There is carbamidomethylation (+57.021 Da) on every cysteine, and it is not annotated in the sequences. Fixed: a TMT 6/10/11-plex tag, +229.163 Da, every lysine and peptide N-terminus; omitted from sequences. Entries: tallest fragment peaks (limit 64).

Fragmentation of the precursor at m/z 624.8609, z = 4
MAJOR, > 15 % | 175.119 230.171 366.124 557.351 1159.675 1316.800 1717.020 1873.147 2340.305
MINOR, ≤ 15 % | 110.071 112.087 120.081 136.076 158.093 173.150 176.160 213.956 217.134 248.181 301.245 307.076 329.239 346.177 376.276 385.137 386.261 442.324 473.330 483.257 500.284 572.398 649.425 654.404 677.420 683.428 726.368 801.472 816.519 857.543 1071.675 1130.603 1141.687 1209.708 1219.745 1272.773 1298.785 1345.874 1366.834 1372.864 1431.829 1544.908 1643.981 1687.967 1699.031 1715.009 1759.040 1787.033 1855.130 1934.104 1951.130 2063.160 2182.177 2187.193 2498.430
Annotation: y1 +R = 175.119, y9 = 1130.603, b6 = 1366.834, b9 +FSS = 1687.967, b10 +V = 1787.033, b11 +F = 1934.104, y1-NH3 = 158.093, a10 = 1759.040, R-NH3 immonium = 112.087, F immonium = 120.081, Y immonium = 136.076, intact tag = 230.171
Interpretation: GYSKKDFSSVFQFLR
Conf.: 0.90
Modifications: only the fixed ones | Formula: C109[13C]12H185N24[15N]3O29 | Explained intensity: 20% | Bonds covered: 5 of 14

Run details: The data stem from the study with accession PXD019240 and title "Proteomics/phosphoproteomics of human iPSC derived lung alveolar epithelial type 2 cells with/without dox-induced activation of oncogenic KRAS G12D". Sample from Homo sapiens. Sample conditions: strain: iPSC line with NKX2-1 GFP and SFTPC tdTomato reporters; material: iPSC-derived alveolar epithelial type 2 cells; genotype: doxycycline-inducible KRAS G12D in AAVS1; extract: whole proteome; tmt mix: doxycycline vs vehicle. The sample was digested using trypsin. Acquired on Q Exactive HF-X. Note that fragments of known charge are reported as if singly charged.